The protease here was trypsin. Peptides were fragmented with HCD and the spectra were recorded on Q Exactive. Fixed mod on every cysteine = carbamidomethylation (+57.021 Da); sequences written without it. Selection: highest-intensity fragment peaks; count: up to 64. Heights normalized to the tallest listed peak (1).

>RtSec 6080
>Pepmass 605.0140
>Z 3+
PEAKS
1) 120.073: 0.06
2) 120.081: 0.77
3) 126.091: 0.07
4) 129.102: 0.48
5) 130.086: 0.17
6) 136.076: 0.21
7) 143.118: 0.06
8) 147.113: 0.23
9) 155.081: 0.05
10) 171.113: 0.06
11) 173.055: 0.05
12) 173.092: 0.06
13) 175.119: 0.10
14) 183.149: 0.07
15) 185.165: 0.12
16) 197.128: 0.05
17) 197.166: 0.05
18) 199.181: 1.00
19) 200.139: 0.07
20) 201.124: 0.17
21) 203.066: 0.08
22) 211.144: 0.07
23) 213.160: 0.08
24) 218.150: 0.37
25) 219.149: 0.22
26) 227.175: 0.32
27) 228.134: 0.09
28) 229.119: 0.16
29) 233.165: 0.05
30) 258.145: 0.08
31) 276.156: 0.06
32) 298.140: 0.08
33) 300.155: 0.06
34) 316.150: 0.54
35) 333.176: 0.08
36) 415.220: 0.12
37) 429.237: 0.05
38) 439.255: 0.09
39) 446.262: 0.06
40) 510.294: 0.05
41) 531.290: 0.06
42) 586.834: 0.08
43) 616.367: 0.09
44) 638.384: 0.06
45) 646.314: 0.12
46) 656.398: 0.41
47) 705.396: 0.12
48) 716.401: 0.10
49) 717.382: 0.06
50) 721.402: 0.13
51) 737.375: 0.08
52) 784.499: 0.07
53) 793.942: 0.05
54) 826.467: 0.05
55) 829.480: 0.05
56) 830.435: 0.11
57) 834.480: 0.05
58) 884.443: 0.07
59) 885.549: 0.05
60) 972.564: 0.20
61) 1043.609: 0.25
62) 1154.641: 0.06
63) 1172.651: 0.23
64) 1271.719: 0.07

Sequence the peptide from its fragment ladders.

From precursor m/z 605.0140 and charge 3+, the neutral mass comes to 1812.020 Da.

y ladder, read from the C-terminal end, beginning with water plus a proton (19.018):
y1 147.113: +128.095 = K
y2 218.150: +71.037 = A
y3 333.176: +115.026 = D
y4 446.262: +113.086 = L/I
y6 656.398: +210.136 = possibly L/I + P (order not shown)
y7 784.499: +128.101 = K
y8 885.549: +101.050 = T
y9 972.564: +87.015 = S
y10 1043.609: +71.045 = A
y11 1172.651: +129.042 = E
y12 1271.719: +99.068 = V
Remainder from the last y ion to MH+: 541.31 = residues not identified by this step

b ions in order from the N-terminus, measured from a proton (1.007):
b2 227.175: +226.168 = tentatively L/I + L/I
b4 429.237: +202.062 = possibly A + M, or D + S (order not shown)

From b 429.237, y 1271.719 and the neutral mass: 113.08 = L/I

Partial sequence: {226.168}{202.062}LVEASTK{210.136}LDAK. L stands for leucine or isoleucine, which have the same mass.

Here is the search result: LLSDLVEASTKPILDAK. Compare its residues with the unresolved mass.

226.168: LL, 226.168 by calculation
202.062: SD, 202.059 by calculation
210.136: PI, 210.137 by calculation
The peptide's calculated mass is 1812.024 Da.

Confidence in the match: 0.99
Identified fragments: 147.113 is y1, 218.150 is y2, 333.176 is y3, 446.262 is y4, 656.398 is y6, 784.499 is y7, 885.549 is y8, 972.564 is y9, 1043.609 is y10, 1172.651 is y11, 586.834 is y11²⁺, 1271.719 is y12, 793.942 is y15²⁺, 227.175 is b2, 429.237 is b4, 129.102 is y1-H2O, 130.086 is y1-NH3, 200.139 is y2-H2O, 201.124 is y2-NH3, 316.150 is y3-NH3, 638.384 is y6-H2O, 1154.641 is y11-H2O, 199.181 is a2, 183.149 is internal PI-CO, 185.165 is internal LV-CO, 203.066 is internal SD, 211.144 is internal PI, 213.160 is internal LV, 229.119 is internal DL, 300.155 is internal VEA, 415.220 is internal SDLV, 439.255 is internal PILD, 510.294 is internal PILDA